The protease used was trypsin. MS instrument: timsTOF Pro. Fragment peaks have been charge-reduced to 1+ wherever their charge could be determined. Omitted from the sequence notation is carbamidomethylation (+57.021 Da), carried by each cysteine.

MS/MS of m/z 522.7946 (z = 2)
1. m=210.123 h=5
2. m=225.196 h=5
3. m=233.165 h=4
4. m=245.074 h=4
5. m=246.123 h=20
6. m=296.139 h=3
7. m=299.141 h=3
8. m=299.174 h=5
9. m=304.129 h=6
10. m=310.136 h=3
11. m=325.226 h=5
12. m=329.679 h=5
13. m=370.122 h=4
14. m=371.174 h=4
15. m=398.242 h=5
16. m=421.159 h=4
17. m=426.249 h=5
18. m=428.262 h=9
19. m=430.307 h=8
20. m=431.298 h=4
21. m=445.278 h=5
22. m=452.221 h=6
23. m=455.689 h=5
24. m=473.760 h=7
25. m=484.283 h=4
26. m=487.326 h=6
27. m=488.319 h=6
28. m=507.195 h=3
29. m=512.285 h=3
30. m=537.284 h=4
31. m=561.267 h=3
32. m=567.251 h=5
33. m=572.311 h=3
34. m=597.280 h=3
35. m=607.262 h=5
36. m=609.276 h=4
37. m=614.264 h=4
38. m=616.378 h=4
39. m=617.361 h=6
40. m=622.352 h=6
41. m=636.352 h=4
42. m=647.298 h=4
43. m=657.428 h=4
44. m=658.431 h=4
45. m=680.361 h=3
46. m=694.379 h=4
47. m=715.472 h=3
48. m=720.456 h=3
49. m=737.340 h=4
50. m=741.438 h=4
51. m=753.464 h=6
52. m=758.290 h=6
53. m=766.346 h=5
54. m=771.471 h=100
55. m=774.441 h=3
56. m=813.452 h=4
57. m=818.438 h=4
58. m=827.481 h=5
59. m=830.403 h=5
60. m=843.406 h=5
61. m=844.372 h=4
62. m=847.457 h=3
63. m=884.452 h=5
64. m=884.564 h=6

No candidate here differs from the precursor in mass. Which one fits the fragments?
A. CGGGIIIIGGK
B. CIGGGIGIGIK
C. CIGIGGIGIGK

B, which is CIGGGIGIGIK. Matched b and y ion counts: 2 for A, 5 for B and 3 for C.

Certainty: near certain, 99%
Peak assignments: y9 = 771.471, a2 = 246.123, y4 = 430.307, y10 = 884.564, y5 = 487.326, y7 = 657.428, b7-H2O = 597.280